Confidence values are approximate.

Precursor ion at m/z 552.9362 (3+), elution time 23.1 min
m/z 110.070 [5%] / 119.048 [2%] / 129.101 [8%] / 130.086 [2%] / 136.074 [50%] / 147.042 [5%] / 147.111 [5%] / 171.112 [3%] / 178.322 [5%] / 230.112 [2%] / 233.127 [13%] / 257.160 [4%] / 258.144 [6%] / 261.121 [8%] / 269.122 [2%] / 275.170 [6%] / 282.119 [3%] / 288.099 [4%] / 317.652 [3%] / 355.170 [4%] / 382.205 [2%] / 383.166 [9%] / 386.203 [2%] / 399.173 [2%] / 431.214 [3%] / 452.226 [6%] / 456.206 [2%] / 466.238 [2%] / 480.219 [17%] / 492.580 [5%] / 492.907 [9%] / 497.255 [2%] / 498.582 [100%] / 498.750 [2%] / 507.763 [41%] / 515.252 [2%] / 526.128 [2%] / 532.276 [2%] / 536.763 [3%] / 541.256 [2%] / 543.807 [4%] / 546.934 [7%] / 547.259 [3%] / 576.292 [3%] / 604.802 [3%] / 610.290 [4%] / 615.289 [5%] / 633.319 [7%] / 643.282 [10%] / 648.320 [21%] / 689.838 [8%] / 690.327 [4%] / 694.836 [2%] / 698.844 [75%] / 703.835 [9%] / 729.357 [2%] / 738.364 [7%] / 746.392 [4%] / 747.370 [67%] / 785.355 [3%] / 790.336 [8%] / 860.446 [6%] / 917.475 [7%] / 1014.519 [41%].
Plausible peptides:
#1 YPTSGHPGNLTQEQK (prob. 99%)
Theoretical neutral mass: 1655.7903 Da
Precursor error: -2.2 ppm
Intensity explained: 85%
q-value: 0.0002
Order not fixed by the main ion series: Q12-E13
Explained peaks: 498.582 [y14^3+], 698.844 [y13^2+], 747.370 [y14^2+], 136.074 [imm. Y], 507.763 [y9^2+], 1014.519 [y9], 648.320 [y12^2+], 480.219 [internal PTSGH], 233.127 [a2], 643.282 [b6], 383.166 [internal TSGH], 129.101 [y1-H2O], 261.121 [b2], 689.838 [y13-H2O^2+], 546.934 [precursor-H2O^3+], 633.319 [y5], 917.475 [y8], 738.364 [y14-H2O^2+], 258.144 [y2-NH3], 860.446 [y7], 275.170 [y2], 615.289 [a6], 147.111 [y1], 110.070 [imm. H], 690.327 [y13-NH3^2+], 257.160 [y2-H2O], 282.119 [internal SGH], 576.292 [y10^2+], 547.259 [precursor-NH3^3+], 604.802 [y11^2+], 269.122 [internal PGN], 386.203 [y3-H2O], 130.086 [y1-NH3], 532.276 [y4], 456.206 [b9^2+], 382.205 [internal PGNL], 230.112 [internal TQ]

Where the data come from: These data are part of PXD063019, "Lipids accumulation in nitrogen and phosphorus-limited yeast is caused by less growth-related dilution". The study covers Yarrowia lipolytica and Rhodotorula toruloides. Recorded for this sample: strain: IFO0880; material: cells; method: label-free data-dependent acquisition, Orbitrap Fusion Lumos. Digestion enzyme: trypsin. Fragmentation mode: HCD.